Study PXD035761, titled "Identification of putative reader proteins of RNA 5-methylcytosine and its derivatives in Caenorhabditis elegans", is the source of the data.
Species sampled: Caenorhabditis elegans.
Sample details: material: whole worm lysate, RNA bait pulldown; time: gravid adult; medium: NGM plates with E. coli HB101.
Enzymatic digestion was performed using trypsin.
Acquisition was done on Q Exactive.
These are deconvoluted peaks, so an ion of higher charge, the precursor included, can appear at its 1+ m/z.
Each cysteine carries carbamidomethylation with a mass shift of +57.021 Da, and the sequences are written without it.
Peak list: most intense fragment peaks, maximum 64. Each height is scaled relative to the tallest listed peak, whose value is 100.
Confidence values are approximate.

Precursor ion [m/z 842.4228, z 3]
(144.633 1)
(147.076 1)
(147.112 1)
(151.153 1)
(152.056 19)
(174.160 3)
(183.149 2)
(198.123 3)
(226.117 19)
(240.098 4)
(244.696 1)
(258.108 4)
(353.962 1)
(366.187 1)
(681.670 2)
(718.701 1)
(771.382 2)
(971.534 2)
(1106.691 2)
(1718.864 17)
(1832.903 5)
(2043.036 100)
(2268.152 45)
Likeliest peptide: EQPQPINPAFESSPNSFNLRPR [uncertain]
Observed mass: 2524.247 Da
Labelled peaks: y18 at 2043.036, y20 at 2268.152, QP internal at 226.117, y15 at 1718.864, y16 at 1832.903, b2 at 258.108, b2-H2O at 240.098, QP-CO internal at 198.123